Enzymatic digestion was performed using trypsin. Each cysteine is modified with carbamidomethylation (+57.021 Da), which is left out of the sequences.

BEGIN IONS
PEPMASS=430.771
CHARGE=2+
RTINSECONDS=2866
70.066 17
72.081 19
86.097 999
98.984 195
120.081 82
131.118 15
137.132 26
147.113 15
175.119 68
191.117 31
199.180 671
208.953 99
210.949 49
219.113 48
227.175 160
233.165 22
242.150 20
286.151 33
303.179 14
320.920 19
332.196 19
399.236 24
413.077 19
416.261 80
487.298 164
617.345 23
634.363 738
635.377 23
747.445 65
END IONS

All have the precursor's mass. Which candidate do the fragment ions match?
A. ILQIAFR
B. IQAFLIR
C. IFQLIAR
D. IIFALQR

Pick D, IIFALQR. Matched b and y ions per candidate: 4 for A, 3 for B, 2 for C and 7 for D.

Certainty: high, 99%
Peak labels: 175.119 y1+ | 303.179 y2+ | 416.261 y3+ | 487.298 y4+ | 634.363 y5+ | 747.445 y6+ | 227.175 b2+ | 286.151 y2-NH3+ | 399.236 y3-NH3+ | 617.345 y5-NH3+ | 199.180 a2+ | 191.117 FA-CO internal | 219.113 FA internal | 242.150 LQ internal | 332.196 IFA internal | 86.097 L/I immonium | 120.081 F immonium